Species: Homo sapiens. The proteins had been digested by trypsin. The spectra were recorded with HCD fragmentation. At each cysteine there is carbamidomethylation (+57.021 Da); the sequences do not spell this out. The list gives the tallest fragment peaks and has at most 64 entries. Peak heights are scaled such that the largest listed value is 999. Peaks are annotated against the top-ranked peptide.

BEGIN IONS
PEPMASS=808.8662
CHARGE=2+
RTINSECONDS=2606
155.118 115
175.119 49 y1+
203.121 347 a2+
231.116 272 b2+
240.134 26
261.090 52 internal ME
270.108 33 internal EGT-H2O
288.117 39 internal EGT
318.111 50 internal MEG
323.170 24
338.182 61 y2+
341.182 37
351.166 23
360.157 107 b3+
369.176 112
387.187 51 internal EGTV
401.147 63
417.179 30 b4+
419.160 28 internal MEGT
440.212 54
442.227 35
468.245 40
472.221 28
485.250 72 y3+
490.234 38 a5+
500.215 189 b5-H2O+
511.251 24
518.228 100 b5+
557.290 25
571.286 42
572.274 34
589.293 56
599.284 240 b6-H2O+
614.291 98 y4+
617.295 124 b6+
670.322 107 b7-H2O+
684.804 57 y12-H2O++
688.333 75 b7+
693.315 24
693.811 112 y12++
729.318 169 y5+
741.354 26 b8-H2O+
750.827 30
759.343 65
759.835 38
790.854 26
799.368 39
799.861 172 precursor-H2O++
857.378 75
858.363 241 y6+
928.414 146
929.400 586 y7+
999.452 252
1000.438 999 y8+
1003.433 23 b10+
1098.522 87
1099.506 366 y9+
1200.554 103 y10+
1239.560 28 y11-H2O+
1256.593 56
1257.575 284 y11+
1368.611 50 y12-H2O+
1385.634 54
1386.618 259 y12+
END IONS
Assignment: VMEGTVAAQ[Deamidated]DEFYR [0.99]
Modified residues: deamidation on Q9 | Bonds covered: 12 of 13 | Source protein: Tyrosine-protein kinase CSK (CSK, P41240) | Location: 172-185 | Species: Homo sapiens | Measured neutral mass: 1615.718 Da | Stretches of unproven order: V1-M2